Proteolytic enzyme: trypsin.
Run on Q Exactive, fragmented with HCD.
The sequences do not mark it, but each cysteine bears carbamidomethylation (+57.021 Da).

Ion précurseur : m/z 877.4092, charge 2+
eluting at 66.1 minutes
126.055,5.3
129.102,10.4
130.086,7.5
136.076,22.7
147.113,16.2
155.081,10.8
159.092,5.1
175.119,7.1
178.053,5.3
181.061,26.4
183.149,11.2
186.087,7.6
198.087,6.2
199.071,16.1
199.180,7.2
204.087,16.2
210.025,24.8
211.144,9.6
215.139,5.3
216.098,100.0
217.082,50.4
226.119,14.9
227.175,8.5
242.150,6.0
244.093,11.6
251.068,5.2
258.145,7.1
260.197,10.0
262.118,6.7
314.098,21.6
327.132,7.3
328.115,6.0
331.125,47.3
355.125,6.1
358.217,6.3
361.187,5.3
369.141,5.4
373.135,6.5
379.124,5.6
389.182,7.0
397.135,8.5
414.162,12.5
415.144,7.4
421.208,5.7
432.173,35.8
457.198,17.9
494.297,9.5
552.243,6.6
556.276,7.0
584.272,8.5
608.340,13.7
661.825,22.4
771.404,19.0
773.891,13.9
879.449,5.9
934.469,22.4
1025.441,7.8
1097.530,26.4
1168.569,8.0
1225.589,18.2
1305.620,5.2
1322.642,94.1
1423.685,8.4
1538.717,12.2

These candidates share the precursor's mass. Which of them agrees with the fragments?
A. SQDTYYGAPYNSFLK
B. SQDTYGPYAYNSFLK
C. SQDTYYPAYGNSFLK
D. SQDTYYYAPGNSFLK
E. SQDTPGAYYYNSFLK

(E)

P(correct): 0.99
Ion assignments: {"y1-H2O": 129.102, "y1-NH3": 130.086, "immonium Y": 136.076, "y1": 147.113, "internal PG": 155.081, "b2-H2O": 198.087, "b2-NH3": 199.071, "b2": 216.098, "internal DT": 217.082, "internal PGA": 226.119, "internal QD": 244.093, "y2": 260.197, "b3-NH3": 314.098, "internal YY": 327.132, "b3": 331.125, "internal PGAY": 389.182, "b4-H2O": 414.162, "b4-NH3": 415.144, "b4": 432.173, "y4": 494.297, "internal PGAYY": 552.243, "y5": 608.340, "y11²⁺": 661.825, "y6": 771.404, "y7": 934.469, "y8": 1097.530, "y9": 1168.569, "y10": 1225.589, "y11-NH3": 1305.620, "y11": 1322.642, "y12": 1423.685, "y13": 1538.717}